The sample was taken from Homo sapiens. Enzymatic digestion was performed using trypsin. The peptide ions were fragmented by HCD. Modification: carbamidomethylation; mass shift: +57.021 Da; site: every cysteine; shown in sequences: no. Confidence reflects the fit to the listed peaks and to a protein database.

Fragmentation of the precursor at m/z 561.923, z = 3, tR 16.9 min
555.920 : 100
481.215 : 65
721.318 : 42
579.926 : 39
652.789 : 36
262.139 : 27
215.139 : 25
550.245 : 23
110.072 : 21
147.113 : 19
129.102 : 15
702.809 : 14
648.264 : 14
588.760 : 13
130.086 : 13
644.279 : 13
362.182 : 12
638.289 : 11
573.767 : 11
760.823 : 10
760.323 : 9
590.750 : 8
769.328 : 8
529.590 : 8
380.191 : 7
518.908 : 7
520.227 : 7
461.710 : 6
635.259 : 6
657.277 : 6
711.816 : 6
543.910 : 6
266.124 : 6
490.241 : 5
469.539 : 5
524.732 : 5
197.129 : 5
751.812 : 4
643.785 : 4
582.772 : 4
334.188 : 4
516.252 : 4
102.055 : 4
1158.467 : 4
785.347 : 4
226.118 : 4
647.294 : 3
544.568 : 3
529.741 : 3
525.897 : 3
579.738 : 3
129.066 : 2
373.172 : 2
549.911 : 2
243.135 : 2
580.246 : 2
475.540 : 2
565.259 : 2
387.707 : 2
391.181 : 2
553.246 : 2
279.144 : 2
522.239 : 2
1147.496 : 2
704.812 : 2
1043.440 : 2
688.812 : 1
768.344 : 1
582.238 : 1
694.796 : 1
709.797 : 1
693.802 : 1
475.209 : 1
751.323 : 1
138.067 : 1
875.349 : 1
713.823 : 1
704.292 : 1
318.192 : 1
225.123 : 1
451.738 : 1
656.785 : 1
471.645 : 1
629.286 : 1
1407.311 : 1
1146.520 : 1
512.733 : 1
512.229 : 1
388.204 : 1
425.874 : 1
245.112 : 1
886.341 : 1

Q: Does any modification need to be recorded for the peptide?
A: The answer is no.

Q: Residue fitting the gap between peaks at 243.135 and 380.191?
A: Gap: 137.056 | Match: histidine (H) | Residue mass: 137.059

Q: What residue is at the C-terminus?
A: K, that is, lysine.

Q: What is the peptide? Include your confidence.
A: EIHQQRQEDEEDK
Confidence in the match: very strong, 99%
Alternative assignments: none

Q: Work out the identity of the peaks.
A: prec-18^3 (555.920) | y11^3 (481.215) | y11^2 (721.318) | y10^2 (652.789) | y2 (262.139) | a2 (215.139) | imm. H (110.072) | y1 (147.113) | y1-18 (129.102) | b11-18^2 (702.809) | y9^2 (588.760) | y1-17 (130.086) | y10-17^2 (644.279) | b3-18 (362.182) | b10-18^2 (638.289) | b9-18^2 (573.767) | b12-17^2 (760.823) | b12-18^2 (760.323) | b12^2 (769.328) | b3 (380.191) | y12^3 (518.908) | y4 (520.227) | y5 (635.259) | b11^2 (711.816) | internal HQ (266.124) | b4-18 (490.241) | y8^2 (524.732) | y10-18^2 (643.785) | b9^2 (582.772) | b8-18^2 (516.252) | a1 (102.055) | b10^2 (647.294) | y3-18 (373.172) | b2 (243.135) | y9-17^2 (580.246) | b6-18^2 (387.707) | y3 (391.181) | b2-18 (225.123) | b7-18^2 (451.738) | b9-18 (1146.520) | y2-17 (245.112)